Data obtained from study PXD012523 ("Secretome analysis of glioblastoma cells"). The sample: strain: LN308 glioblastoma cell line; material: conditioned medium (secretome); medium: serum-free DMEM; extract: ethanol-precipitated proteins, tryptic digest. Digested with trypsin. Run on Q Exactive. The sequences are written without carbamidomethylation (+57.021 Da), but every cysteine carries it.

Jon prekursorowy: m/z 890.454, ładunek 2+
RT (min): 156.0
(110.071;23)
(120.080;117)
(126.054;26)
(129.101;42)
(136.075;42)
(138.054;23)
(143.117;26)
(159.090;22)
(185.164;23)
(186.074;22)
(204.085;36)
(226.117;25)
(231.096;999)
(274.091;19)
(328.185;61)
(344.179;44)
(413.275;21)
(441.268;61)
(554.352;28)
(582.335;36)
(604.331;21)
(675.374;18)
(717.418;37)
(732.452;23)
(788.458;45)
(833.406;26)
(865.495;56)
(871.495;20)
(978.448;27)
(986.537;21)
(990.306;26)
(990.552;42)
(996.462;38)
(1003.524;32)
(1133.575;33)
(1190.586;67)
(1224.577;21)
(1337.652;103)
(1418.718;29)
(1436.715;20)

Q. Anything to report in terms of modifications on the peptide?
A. Negative.

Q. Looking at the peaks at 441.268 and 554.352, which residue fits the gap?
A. For a gap of 113.084, the match is leucine or isoleucine (L/I), with residue mass 113.084.

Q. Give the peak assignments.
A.
120.080 → imm(F)
136.075 → imm(Y)
185.164 → a2
231.096 → y2
328.185 → b3
344.179 → y3
413.275 → a4
441.268 → b4
554.352 → b5
717.418 → b6
788.458 → b7
871.495 → b8-H2O
1133.575 → b10
1190.586 → b11
1337.652 → b12
1418.718 → b13-H2O
1436.715 → b13

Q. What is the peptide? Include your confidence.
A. IVDILYATDEGFVIPD
How sure: secure
Other candidates: none

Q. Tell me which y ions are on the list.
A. y2 and y3.

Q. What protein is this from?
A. Microtubule-associated protein RP/EB family member 1 (MAPRE1, Q15691), residues 242 to 257.

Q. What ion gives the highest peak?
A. The peak at m/z 231.096 is the ion y2, which here means the last 2 residues (PD), charge 1+.

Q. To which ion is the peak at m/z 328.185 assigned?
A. Ion: b3. m/z: 328.185. Corresponds to the first 3 residues (IVD), charge 1+.